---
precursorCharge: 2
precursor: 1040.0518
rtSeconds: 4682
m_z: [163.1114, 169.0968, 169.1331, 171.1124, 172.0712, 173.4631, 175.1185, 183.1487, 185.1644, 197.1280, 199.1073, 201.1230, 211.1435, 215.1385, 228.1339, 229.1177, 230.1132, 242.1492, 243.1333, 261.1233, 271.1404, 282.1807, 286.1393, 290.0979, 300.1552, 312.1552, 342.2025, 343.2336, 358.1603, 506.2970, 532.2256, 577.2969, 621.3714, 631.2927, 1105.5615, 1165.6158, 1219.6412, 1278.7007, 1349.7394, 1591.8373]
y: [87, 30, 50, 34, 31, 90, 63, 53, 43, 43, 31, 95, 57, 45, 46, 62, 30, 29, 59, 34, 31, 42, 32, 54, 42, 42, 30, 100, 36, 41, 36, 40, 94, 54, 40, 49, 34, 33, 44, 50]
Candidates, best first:
#1 SSDIEVVAINDLTTPALLAH 90%
Monoisotopic mass: 2078.0895 Da
Mass error: -0.2 ppm
Bond coverage: 7 of 19
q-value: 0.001
Precursor neutral mass: 2078.089 Da
Annotated peaks:
290.0979 → b3
532.2256 → b5
621.3714 → y6
631.2927 → b6
1165.6158 → y11
1278.7007 → y12
1349.7394 → y13

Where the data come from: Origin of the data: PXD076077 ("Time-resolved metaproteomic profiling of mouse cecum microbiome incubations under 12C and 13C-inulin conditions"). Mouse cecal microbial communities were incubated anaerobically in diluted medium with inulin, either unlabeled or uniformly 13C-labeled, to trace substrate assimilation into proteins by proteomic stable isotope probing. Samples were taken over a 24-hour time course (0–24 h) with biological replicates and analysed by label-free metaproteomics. The sample was digested using trypsin. Which instrument and fragmentation? Orbitrap Fusion and HCD.